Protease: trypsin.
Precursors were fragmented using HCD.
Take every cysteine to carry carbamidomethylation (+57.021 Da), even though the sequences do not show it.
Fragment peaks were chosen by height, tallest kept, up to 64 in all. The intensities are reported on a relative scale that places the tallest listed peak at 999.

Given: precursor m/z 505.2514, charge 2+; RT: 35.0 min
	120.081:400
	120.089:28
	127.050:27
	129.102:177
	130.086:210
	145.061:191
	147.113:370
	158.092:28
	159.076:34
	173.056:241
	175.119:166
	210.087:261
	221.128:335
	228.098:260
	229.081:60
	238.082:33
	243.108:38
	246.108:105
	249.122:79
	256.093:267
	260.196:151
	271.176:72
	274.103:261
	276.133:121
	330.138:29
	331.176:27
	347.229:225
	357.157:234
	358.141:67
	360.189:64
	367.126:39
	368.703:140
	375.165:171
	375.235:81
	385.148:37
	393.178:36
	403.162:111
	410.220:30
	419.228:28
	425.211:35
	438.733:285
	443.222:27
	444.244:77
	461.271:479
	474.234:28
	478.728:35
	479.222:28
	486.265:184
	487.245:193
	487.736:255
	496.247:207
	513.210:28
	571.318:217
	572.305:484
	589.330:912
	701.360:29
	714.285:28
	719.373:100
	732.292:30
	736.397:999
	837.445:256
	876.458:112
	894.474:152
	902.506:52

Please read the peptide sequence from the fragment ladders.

The precursor sits at m/z 505.2514 with charge 2+, so the neutral mass is 1008.488 Da.

Starting from water plus a proton (19.018), the y series reads from the C-terminus:
y1 147.113: +128.095 = K
y2 260.196: +113.083 = L/I
y3 347.229: +87.033 = S
y4 461.271: +114.042 = N
y5 589.330: +128.059 = Q
y6 736.397: +147.067 = F
y7 837.445: +101.048 = T
y8 894.474: +57.029 = G
Spacing between the final y ion and MH+: 115.02 = perhaps D

Reading the b ions from the N-terminus, with a proton (1.007) as the start:
b2 173.056: +172.049 = a mass that would fit D + G
b3 274.103: +101.047 = T

These steps get as far as <gap 115.02>GTFQNSLK, leaving the gaps open. Leu and Ile weigh the same, so both are written L.

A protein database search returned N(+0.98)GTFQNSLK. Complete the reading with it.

115.02 = N(+0.98) (calculated 115.027)
Total: 1008.488 Da calculated, 1008.488 Da from the precursor.

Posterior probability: 99%
Peak labels:
- 120.081: imm F
- 129.102: y1-H2O
- 130.086: y1-NH3
- 145.061: a2
- 147.113: y1
- 159.076: int(GT)
- 173.056: b2
- 221.128: int(TF-CO)
- 243.108: int(QN)
- 246.108: a3
- 249.122: int(TF)
- 256.093: b3-H2O
- 260.196: y2
- 274.103: b3
- 276.133: int(FQ)
- 330.138: int(QNS)
- 347.229: y3
- 360.189: y6-NH3^2
- 368.703: y6^2
- 403.162: b4-H2O
- 410.220: y7-H2O^2
- 419.228: y7^2
- 438.733: y8-H2O^2
- 443.222: int(QNSL)
- 444.244: y4-NH3
- 461.271: y4
- 496.247: prec-H2O^2
- 571.318: y5-H2O
- 572.305: y5-NH3
- 589.330: y5
- 719.373: y6-NH3
- 732.292: b7-H2O
- 736.397: y6
- 837.445: y7
- 876.458: y8-H2O
- 894.474: y8